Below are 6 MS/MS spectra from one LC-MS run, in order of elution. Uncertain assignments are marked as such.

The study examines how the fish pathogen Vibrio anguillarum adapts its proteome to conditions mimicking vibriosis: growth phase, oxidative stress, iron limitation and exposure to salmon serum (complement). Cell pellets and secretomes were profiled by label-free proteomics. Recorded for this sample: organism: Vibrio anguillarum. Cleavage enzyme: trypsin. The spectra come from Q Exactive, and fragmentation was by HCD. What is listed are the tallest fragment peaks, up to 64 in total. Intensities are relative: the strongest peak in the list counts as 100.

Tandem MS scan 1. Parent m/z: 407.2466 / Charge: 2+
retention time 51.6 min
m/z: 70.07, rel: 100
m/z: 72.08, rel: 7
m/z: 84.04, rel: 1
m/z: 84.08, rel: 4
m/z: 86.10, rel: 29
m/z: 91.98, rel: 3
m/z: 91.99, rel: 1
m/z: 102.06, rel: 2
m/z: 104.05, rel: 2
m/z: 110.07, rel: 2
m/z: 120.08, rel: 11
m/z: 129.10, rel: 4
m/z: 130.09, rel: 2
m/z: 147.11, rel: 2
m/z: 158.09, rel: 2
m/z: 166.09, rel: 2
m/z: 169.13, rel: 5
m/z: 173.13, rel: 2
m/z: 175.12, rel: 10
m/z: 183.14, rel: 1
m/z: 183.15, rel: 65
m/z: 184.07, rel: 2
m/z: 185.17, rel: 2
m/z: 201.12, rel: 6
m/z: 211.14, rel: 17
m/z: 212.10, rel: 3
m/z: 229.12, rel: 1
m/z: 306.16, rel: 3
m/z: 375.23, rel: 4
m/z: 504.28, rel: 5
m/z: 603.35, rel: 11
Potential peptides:
1. PIVETVR [probable]
Modified residues: none
Peak labels:
70.07 → immonium P
183.15 → a2
86.10 → immonium L/I
211.14 → b2
603.35 → y5
175.12 → y1
72.08 → immonium V
201.12 → internal TV
504.28 → y4
375.23 → y3
158.09 → y1-NH3
102.06 → immonium E
173.13 → internal TV-CO
84.04 → immonium E-H2O
229.12 → internal VE

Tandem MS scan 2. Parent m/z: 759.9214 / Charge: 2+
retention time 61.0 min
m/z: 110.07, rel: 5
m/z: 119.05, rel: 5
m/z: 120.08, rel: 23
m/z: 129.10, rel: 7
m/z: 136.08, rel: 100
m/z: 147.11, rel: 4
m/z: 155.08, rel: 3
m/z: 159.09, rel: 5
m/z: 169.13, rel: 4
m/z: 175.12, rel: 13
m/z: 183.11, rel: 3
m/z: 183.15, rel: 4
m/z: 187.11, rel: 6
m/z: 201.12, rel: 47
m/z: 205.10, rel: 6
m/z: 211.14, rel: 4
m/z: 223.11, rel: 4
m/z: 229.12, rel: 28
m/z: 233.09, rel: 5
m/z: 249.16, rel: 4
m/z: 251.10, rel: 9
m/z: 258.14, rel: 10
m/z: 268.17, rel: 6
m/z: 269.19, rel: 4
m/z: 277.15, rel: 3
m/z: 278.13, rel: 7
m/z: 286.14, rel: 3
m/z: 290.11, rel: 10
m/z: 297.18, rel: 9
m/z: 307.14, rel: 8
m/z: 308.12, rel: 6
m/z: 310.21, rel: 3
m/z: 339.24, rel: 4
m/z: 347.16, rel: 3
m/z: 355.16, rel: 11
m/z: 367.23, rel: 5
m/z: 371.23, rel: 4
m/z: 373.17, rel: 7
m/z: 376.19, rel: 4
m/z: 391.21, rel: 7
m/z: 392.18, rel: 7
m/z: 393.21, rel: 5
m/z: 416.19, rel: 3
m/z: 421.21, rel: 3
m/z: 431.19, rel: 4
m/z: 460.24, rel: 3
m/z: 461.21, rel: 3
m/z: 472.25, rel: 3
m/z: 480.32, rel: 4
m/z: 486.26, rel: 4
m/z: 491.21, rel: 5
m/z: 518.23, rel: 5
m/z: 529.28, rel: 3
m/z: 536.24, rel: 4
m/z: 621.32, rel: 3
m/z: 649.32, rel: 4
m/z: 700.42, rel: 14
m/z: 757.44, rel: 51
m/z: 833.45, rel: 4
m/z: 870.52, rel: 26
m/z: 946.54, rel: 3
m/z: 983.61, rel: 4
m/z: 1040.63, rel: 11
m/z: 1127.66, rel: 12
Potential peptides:
1. DLYSGLIGPLVICR [secure]
Modified residues: none
Peak labels:
136.08 → immonium Y
757.44 → y7
201.12 → a2
229.12 → b2
870.52 → y8
700.42 → y6
175.12 → y1
1127.66 → y11
1040.63 → y10
258.14 → internal SGL
290.11 → internal YSG-H2O
251.10 → internal YS
392.18 → b3
278.13 → y2
391.21 → y3
268.17 → internal IGP
308.12 → internal YSG
518.23 → b5-H2O
233.09 → internal YS-H2O
367.23 → internal GPLV
536.24 → b5
223.11 → internal YS-CO
211.14 → internal PL
649.32 → b6
249.16 → internal LY-CO
183.15 → internal PL-CO
371.23 → internal SGLI
983.61 → y9
155.08 → internal GP
421.21 → internal LYSG
621.32 → a6
277.15 → internal LY
310.21 → internal PLV

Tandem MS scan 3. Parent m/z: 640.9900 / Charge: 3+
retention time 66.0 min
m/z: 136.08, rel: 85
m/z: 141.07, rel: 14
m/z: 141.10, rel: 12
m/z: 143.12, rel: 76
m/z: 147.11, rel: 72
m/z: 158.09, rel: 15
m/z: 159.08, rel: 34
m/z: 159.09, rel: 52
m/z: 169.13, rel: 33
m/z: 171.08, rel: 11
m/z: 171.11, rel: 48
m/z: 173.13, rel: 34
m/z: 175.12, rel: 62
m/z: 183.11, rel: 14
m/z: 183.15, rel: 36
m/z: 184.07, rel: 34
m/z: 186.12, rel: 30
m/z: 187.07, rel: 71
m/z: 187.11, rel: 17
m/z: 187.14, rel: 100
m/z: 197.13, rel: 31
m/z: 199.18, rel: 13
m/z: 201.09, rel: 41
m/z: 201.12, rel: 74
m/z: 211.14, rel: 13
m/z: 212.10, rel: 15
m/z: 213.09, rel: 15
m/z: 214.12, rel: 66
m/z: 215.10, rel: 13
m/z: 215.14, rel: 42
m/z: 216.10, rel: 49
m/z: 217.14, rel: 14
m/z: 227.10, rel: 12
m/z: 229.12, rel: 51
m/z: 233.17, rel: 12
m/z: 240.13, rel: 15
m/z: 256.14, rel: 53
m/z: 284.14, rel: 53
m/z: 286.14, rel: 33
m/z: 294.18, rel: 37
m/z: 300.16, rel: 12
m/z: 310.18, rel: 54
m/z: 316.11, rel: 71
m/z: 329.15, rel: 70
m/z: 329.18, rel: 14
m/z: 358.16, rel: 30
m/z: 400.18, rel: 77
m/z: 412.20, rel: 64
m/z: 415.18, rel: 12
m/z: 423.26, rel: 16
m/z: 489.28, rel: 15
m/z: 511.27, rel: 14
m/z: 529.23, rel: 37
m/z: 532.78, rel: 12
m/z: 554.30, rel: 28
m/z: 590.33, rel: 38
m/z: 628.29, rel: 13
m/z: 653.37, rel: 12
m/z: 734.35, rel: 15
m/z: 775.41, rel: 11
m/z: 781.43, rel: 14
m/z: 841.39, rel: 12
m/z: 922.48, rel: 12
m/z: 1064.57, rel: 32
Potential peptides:
1. [Carbamyl]-GIDAEVASAPWQVMLYK [probable]
Modified residues: carbamylation on the N-terminus
Peak labels:
136.08 → immonium Y
400.18 → b4
147.11 → y1
316.11 → internal DAE
329.15 → b3
214.12 → b2
412.20 → internal PWQ
310.18 → y2
159.09 → immonium W
529.23 → b5
1064.57 → y8
186.12 → a2
554.30 → y4
423.26 → y3
511.27 → internal PWQV
781.43 → y6
329.18 → internal VASA
628.29 → b6
300.16 → internal IDA
415.18 → internal DAEV
653.37 → y5
532.78 → y8++

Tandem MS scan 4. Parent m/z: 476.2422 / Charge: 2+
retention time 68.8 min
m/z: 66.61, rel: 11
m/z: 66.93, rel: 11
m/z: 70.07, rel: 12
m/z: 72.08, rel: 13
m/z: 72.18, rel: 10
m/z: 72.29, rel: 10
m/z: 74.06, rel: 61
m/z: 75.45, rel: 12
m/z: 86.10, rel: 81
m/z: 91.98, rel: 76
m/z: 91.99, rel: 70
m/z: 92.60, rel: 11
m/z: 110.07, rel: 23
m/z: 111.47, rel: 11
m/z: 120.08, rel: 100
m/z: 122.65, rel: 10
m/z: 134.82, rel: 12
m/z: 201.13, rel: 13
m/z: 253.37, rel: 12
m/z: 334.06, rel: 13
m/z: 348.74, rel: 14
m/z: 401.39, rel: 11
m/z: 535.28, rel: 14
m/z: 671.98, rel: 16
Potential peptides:
1. VTDTSRSSV [uncertain]
Peak labels:
74.06 → immonium T
535.28 → y5
201.13 → b2
72.08 → immonium V

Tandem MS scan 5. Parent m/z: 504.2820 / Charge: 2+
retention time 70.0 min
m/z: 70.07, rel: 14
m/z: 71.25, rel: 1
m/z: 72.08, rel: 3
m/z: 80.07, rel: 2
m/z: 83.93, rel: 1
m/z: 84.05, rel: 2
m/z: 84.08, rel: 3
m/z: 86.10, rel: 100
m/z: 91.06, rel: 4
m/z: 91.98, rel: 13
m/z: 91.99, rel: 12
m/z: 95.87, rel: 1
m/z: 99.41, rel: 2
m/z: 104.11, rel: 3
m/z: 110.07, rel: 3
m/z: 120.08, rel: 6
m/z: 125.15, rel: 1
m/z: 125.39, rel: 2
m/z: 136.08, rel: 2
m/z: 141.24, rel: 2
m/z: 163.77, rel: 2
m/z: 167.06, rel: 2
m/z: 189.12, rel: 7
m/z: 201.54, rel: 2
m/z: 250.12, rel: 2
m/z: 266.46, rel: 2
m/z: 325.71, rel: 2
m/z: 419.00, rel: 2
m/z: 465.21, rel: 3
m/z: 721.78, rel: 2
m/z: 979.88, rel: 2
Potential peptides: unassigned

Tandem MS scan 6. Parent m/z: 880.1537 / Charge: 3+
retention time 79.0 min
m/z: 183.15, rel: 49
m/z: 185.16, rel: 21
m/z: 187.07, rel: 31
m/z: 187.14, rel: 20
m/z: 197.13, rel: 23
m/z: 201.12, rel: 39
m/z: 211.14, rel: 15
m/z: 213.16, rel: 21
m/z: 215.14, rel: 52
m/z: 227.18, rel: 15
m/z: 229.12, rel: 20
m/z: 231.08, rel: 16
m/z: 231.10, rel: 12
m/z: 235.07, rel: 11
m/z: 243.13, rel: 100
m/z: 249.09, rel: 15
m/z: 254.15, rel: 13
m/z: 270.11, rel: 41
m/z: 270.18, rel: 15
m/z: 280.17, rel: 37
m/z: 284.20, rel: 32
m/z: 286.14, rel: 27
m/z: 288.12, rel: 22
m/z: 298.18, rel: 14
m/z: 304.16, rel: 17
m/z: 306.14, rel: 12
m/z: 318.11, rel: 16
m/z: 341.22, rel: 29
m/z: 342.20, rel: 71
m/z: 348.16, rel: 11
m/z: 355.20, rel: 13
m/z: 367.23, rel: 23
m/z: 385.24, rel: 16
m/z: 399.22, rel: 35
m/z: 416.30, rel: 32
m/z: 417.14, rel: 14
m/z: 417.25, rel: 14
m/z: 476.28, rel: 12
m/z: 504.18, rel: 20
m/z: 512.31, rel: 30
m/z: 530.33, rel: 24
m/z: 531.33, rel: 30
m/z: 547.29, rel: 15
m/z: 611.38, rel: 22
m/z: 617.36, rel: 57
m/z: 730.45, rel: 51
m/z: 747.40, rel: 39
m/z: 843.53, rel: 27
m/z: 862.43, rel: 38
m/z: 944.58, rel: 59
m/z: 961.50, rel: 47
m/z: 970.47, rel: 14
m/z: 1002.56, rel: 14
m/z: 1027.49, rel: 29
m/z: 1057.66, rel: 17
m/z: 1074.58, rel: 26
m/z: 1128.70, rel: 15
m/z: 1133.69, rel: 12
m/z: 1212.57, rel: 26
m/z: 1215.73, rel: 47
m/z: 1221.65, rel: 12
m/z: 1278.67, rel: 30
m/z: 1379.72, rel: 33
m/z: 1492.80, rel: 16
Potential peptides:
1. LEVLGVEDDAGNPISALTILSLLER isolated at M+1 [secure]
Modified residues: none
Peak labels:
243.13 → b2
342.20 → b3
944.58 → y8
617.36 → y5
215.14 → a2
730.45 → y6
1215.73 → y11
280.17 → internal PIS-H2O
399.22 → internal EVLG
512.31 → b5
843.53 → y7
286.14 → internal GVE
1212.57 → b12
530.33 → y4
611.38 → b6
304.16 → y2
1057.66 → y9
385.24 → internal ISAL
1128.70 → y10
270.18 → internal VLG
970.47 → b9
417.25 → y3
298.18 → internal PIS